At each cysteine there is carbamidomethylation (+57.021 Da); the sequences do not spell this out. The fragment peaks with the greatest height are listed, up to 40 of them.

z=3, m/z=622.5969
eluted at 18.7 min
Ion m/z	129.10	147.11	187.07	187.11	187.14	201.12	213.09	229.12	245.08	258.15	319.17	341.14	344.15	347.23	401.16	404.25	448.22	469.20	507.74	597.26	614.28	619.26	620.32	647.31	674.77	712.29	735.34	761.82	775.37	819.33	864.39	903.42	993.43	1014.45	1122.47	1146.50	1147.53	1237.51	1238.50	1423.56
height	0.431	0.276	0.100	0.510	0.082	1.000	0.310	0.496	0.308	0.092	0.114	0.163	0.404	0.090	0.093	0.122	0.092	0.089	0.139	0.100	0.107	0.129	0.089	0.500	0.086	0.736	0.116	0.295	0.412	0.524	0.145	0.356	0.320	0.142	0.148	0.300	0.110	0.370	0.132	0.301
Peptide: VEDVGEDEEEDTDKEK
Confidence: 99%
Monoisotopic mass: 1864.7698 Da
Cleavages seen: 11 of 15
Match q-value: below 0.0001
Source protein: Heat shock protein 83 (A0A7M7GKI1)
Location: 250-265
Precursor neutral mass: 1864.769 Da
Order not fixed by the main ion series: V1-E2, G5-E6, T12-D13, K14-E15
Ion assignments:
m/z 147.11: y1
m/z 404.25: y3
m/z 620.32: y5
m/z 735.34: y6
m/z 864.39: y7
m/z 993.43: y8
m/z 1122.47: y9
m/z 1237.51: y10
m/z 619.26: y10(2+)
m/z 1423.56: y12
m/z 712.29: y12(2+)
m/z 761.82: y13(2+)
m/z 819.33: y14(2+)
m/z 229.12: b2
m/z 344.15: b3
m/z 129.10: y1-H2O
m/z 258.15: y2-H2O
m/z 674.77: y11-H2O(2+)
m/z 201.12: a2
m/z 187.07: internal GE
m/z 245.08: internal ED
m/z 401.16: internal EDVG

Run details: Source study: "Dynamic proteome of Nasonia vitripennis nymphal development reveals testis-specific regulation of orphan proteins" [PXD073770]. Organism of origin: Nasonia vitripennis. The protease used was trypsin. Instrument: Q Exactive HF.